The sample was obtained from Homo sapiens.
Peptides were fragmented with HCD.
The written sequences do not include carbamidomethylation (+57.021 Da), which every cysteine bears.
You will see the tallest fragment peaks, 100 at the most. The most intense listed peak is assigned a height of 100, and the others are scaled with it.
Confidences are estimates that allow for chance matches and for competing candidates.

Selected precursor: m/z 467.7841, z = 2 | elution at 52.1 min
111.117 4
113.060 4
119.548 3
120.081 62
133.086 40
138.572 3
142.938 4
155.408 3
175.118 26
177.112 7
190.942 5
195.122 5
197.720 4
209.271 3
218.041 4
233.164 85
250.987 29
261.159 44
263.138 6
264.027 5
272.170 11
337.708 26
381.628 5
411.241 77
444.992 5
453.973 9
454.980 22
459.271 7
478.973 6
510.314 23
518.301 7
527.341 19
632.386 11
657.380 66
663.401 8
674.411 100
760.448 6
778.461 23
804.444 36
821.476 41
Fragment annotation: 674.41 is y5; 233.16 is a2; 411.24 is y6 2+; 657.38 is y5-NH3; 120.08 is immonium F; 261.16 is b2; 821.48 is y6; 804.44 is y6-NH3; 175.12 is y1; 337.71 is y5 2+; 510.31 is y4-NH3; 527.34 is y4; 272.17 is y2; 663.40 is b5; 459.27 is precursor-NH3 2+; 760.45 is b6
Shortlist: {"IFFVRPR": "95%"}
Mods: none
Mass error: -1.3 ppm
Explained intensity: 75%
Bonds covered: 5 of 6
Protein's organism: Homo sapiens
Observed mass: 933.554 Da
Residues the ladder does not order: V4-R5